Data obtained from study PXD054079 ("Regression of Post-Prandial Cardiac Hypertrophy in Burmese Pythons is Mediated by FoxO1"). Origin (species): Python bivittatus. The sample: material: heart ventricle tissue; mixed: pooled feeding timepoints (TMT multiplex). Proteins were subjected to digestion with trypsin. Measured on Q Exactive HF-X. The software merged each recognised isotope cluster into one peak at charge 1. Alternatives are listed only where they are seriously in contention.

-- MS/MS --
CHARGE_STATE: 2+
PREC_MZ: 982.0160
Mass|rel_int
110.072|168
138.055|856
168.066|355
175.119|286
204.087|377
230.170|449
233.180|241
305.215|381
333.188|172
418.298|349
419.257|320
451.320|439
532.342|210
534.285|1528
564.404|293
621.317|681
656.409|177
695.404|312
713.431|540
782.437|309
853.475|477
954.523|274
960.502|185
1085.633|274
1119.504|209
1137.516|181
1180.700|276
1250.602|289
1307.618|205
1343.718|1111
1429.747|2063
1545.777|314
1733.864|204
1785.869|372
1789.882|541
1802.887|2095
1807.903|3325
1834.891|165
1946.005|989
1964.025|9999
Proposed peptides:
#1 (+304.21)-NDSPC(+57.02)GTTIGPILASR (prob. 99%)
Precursor mass error: +0.5 ppm
Share of listed intensity explained: 23%
Backbone bonds with an ion: 9 of 15
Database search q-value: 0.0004
Peak labels:
175.119	y1
333.188	y3
656.409	y6
713.431	y7
1085.633	y11
1429.747	y14
419.257	b1
534.285	b2
621.317	b3
1137.516	b8
1250.602	b9
1307.618	b10
1119.504	b8-18
305.215	cleaved tag